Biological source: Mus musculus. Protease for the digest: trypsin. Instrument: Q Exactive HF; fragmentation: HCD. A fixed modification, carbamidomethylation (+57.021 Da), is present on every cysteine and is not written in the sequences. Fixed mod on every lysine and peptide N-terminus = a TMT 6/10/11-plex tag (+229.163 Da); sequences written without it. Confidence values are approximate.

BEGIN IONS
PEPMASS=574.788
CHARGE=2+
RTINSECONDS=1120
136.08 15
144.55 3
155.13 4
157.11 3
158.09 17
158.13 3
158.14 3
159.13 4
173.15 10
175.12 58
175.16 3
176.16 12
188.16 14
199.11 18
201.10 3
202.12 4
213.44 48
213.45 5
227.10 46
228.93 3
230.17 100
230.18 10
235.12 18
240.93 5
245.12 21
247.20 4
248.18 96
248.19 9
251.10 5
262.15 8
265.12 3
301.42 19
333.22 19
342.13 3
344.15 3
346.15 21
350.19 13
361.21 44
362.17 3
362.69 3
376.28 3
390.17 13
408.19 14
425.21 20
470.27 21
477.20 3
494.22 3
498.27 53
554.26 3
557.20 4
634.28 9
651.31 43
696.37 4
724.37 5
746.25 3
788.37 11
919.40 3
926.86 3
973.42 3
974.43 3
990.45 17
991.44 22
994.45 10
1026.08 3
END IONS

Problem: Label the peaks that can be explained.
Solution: 175.12 = y1; 262.15 = y2; 425.21 = y3; 554.26 = y4; 651.31 = y5; 788.37 = y6; 361.21 = b1; 498.27 = b2; 724.37 = b4; 362.69 = b4^2; 157.11 = y1-H2O; 158.09 = y1-NH3; 245.12 = y2-NH3; 408.19 = y3-NH3; 634.28 = y5-NH3; 333.22 = a1; 470.27 = a2; 696.37 = a4; 390.17 = PQ(deam)Y internal; 477.20 = PQ(deam)YS internal; 136.08 = Y immonium; 230.17 = tag ion

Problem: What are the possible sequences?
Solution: MHPQ(deam)YSR, 0.99

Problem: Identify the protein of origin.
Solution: Hexokinase-1 (Hk1, P17710), residues 475 to 481.

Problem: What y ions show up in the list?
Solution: y1, y2, y3, y4, y5 and y6.

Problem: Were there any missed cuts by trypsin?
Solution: None.

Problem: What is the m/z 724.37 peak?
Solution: m/z 724.37 is identified as b4, representing the first 4 residues (MHPQ), charge 1+.